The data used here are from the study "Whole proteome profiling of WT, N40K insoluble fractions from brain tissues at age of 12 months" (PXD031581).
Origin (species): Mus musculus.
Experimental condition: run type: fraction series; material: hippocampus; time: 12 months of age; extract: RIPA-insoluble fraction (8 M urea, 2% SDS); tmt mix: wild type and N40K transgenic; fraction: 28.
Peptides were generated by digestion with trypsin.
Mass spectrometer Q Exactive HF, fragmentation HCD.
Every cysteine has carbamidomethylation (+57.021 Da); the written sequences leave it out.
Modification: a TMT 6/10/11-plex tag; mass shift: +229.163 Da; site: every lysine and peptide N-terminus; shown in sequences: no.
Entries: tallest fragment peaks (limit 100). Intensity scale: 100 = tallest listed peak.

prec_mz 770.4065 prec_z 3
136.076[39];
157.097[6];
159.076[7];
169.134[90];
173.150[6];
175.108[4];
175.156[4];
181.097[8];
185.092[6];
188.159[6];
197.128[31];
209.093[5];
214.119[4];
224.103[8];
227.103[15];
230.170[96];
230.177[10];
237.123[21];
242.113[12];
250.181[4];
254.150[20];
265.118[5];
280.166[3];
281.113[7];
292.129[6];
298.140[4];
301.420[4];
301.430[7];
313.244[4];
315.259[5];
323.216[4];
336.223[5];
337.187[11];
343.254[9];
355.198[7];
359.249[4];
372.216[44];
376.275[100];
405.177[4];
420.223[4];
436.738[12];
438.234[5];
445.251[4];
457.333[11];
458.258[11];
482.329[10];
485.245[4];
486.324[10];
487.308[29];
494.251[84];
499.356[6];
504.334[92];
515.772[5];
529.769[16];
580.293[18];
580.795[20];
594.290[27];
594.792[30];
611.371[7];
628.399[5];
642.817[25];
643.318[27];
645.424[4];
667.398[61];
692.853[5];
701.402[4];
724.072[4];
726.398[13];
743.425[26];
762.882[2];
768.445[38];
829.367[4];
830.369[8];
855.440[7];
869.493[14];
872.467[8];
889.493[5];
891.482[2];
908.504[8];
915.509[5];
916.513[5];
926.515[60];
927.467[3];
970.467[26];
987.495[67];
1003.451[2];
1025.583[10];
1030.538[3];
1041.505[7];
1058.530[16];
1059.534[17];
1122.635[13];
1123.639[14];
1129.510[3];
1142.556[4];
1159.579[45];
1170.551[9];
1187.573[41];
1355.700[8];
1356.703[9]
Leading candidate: LREDEN(deam)AEPVGTTYQK (very high)
Modifications: deamidation on N6 | Matched intensity: 84% | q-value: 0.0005 | Taxon: Mus musculus | Precursor neutral mass: 2308.198 Da
Ions assigned:
| m/z | ion |
|---|---|
| 136.076 | imm(Y) |
| 157.097 | internal VG |
| 159.076 | internal GT |
| 169.134 | internal PV-CO |
| 197.128 | internal PV |
| 209.093 | internal EP-H2O |
| 227.103 | internal EP |
| 230.170 | whole tag |
| 237.123 | internal TY-CO |
| 250.181 | b2²⁺ |
| 254.150 | internal PVG |
| 265.118 | internal TY |
| 292.129 | internal YQ |
| 298.140 | internal AEP |
| 315.259 | a1 |
| 343.254 | b1 |
| 355.198 | internal PVGT |
| 359.249 | y1-NH3 |
| 372.216 | b4²⁺ |
| 376.275 | y1 |
| 436.738 | b5²⁺ |
| 482.329 | b2-NH3 |
| 485.245 | b6-H2O²⁺ |
| 486.324 | y2-H2O |
| 487.308 | y2-NH3 |
| 494.251 | b6²⁺ |
| 499.356 | b2 |
| 504.334 | y2 |
| 529.769 | b7²⁺ |
| 594.290 | b8²⁺ |
| 594.792 | b8²⁺ isotope |
| 611.371 | b3-NH3 |
| 628.399 | b3 |
| 642.817 | b9²⁺ |
| 643.318 | b9²⁺ isotope |
| 667.398 | y3 |
| 726.398 | b4-NH3 |
| 743.425 | b4 |
| 768.445 | y4 |
| 855.440 | b5-NH3 |
| 869.493 | y5 |
| 872.467 | b5 |
| 908.504 | y6-H2O |
| 926.515 | y6 |
| 970.467 | b6-NH3 |
| 987.495 | b6 |
| 1025.583 | y7 |
| 1030.538 | a7 |
| 1041.505 | b7-NH3 |
| 1058.530 | b7 |
| 1059.534 | b7 isotope |
| 1122.635 | y8 |
| 1123.639 | y8 isotope |
| 1159.579 | a8 |
| 1170.551 | b8-NH3 |
| 1187.573 | b8 |